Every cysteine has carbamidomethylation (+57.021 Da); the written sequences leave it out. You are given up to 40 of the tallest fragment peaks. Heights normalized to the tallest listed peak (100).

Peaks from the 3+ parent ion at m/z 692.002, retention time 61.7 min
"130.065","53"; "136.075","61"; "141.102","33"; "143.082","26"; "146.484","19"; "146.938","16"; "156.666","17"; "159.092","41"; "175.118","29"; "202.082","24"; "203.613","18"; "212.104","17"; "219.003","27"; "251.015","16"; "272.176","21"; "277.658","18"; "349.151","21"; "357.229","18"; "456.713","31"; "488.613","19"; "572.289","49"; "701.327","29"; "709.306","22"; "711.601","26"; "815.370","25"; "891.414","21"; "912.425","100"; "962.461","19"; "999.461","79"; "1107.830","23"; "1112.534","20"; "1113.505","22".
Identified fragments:
y1: 175.118
y4: 572.289
y5: 701.327
y6: 815.370
y7: 912.425
y7++: 456.713
y8: 999.461
y9: 1112.534
b7: 891.414
b8: 962.461
a2: 272.176
internal SN: 202.082
internal PN: 212.104
internal SNF: 349.151
imm. Y: 136.075
imm. W: 159.092
Peptide call: LWSNFWGALSPNEYYAR
Reliability: near certain, 99%
Share of listed intensity explained: 61%
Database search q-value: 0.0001
Protein's organism: Mus musculus
Order not fixed by the main ion series: L1-G7, Y14-A16

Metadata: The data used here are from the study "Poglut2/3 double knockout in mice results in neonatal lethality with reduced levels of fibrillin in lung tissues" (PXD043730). organism=Mus musculus. The digestion used trypsin. Instrument used: Q Exactive. Fragmentation used: HCD.